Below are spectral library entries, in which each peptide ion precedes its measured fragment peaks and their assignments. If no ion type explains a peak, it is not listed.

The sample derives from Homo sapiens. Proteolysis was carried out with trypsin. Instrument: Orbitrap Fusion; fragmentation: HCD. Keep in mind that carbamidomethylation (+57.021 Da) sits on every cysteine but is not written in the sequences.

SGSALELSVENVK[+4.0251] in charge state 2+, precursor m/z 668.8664
214.081	29	b3-H2O
232.094	19	b3
285.118	38	b4-H2O
303.129	18	b4
364.251	17	y3
493.294	16	y4
679.395	68	y6
792.480	80	y7
921.522	100	y8
1034.599	49	y9
1105.643	19	y10
Assignment confidence: 0.99

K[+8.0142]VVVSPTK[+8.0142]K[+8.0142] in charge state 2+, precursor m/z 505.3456
137.116	76	y1-H2O
155.127	9	y1
171.149	3	internal VV-CO
199.145	3	internal VV
208.192	3	a2
236.185	8	b2
238.165	3	internal TK[+8.0142]
291.236	5	y2
307.259	3	a3
317.242	4	b3-H2O
335.217	11	internal PTK[+8.0142]
335.255	4	b3
422.245	5	internal SPTK[+8.0142]
434.322	3	b4
471.328	3	y4-H2O
489.337	20	y4
496.335	12	precursor-H2O^2+
521.349	3	b5
558.361	4	y5-H2O
576.369	24	y5
657.426	3	y6-H2O
675.438	30	y6
719.449	4	b7
756.498	5	y7-H2O
774.505	100	y7
855.564	8	b8
873.574	49	y8
Assignment confidence: 0.99

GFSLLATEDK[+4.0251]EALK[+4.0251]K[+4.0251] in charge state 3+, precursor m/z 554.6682
120.081	61	Imm-F
133.128	22	y1-H2O
134.111	6	y1-NH3
151.138	14	y1
173.129	23	internal SL-CO
177.102	100	a2
201.123	20	internal SL
205.097	16	b2
274.118	13	b3-H2O
283.258	8	y2
292.130	15	b3
314.208	13	internal SLL
537.337	16	y9^2+
563.849	7	y10-H2O^2+
572.852	31	y10^2+
620.388	10	y11-H2O^2+
629.395	41	y11^2+
685.936	13	y12^2+
686.436	14	y12^2+ isotope
728.548	7	y6
729.453	39	y13^2+
729.953	47	y13^2+ isotope
843.569	8	y7
972.618	8	y8
1073.659	17	y9
1144.696	20	y10
Assignment confidence: 0.99

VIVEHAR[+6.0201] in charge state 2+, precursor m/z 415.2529
181.139	13	y1
185.165	51	a2
209.104	3	internal HA
213.160	14	b2
249.099	2	internal EH-H2O
252.177	6	y2
267.109	4	internal EH
309.176	6	y5^2+
365.719	3	y6^2+
366.178	5	internal VEH
372.208	7	y3-NH3
389.235	26	y3
437.215	3	internal VEHA
500.269	3	y4-H2O
518.278	34	y4
599.339	2	y5-H2O
600.323	8	y5-NH3
617.347	100	y5
730.430	16	y6
Assignment confidence: 0.99